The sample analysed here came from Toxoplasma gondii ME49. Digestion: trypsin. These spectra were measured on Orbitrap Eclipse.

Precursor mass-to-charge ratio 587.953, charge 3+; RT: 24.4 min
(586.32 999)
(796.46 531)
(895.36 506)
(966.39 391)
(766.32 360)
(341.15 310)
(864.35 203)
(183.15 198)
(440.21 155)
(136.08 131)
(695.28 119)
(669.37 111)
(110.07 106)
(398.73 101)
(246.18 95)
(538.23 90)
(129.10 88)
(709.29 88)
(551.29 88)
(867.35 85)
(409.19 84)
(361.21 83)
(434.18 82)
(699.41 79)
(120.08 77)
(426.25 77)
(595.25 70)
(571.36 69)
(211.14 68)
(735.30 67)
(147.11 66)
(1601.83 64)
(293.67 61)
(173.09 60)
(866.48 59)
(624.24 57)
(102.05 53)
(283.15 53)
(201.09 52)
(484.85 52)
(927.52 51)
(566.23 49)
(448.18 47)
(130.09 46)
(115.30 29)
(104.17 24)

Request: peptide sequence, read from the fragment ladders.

Precursor m/z 587.953, charge 3+, neutral mass 1760.837 Da.

y-ion series, C-terminus onward, starting at 19.018 (water plus a proton):
y1 147.11: +128.09 = K
y2 246.18: +99.07 = V
y3 361.21: +115.03 = D
y5 586.32: +225.11 = tentatively P + Q, order unknown
y6 699.41: +113.09 = L/I
y7 796.46: +97.05 = P
The gap from the last y ion to the whole peptide (MH+) is 965.38, which corresponds to an open gap

b series, read from the N-terminus, starting from a proton (1.007):
b2 201.09: +200.08 = tentatively A + E, order unknown
b4 409.19: +208.10 = tentatively A + H, order unknown
b5 538.23: +129.04 = E
b6 595.25: +57.02 = G
b 709.29: +114.04 = a mass that would fit N, or G + G
b 766.32: +57.03 = G
b 895.36: +129.04 = E
b 966.39: +71.03 = A

Putting the steps together: <200.08><208.10>EG<114.04>GEAPL<225.11>DVK. This is not a full sequence. Mass does not tell L from I, so L stands for either.

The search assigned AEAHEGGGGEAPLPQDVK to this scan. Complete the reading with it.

200.08 = AE (calculated 200.080)
208.10 = AH (calculated 208.096)
114.04 = GG (calculated 114.043)
225.11 = PQ (calculated 225.111)
Peptide mass: 1760.833 Da (calculated).

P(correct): 0.99
Fragment assignments:
586.32 y5+
796.46 y7+
895.36 b10+
966.39 b11+
766.32 b9+
341.15 internal-PQD
183.15 internal-PL-CO
440.21 internal-PQDV
110.07 H immonium
398.73 y7++
246.18 y2+
538.23 b5+
129.10 y1-H2O+
709.29 b8+
551.29 internal-PLPQD
409.19 b4+
361.21 y3+
699.41 y6+
595.25 b6+
211.14 internal-PL
147.11 y1+
293.67 y5++
173.09 a2+
102.05 E immonium
201.09 b2+
448.18 b10++
130.09 y1-NH3+